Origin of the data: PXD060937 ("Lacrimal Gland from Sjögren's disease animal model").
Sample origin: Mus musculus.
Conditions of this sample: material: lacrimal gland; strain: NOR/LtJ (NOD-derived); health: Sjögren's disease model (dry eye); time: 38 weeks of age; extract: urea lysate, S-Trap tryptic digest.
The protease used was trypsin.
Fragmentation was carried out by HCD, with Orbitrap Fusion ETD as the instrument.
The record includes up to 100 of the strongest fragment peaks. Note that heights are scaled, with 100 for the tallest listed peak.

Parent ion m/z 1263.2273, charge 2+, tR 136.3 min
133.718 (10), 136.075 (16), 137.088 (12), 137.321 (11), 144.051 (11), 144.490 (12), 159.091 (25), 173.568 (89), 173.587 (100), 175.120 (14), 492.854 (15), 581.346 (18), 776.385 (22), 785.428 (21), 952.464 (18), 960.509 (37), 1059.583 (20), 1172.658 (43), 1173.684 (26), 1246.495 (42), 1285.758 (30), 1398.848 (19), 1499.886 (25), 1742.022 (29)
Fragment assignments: 159.09 (imm. W); 175.12 (y1+); 776.39 (y6+); 785.43 (b6+); 960.51 (y8+); 1059.58 (y9+); 1172.66 (y10+); 1285.76 (y11+); 1398.85 (y12+); 1499.89 (y13+)
Hits:
* VLWWSILQTLILVAIGVWQMR [90%]
Modified residues: none
Calculated mass: 2524.4392 Da
Matched intensity: 38%
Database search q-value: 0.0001
Residues the ladder does not order: V1-I6, L7-Q8, A14-I15, G16-M20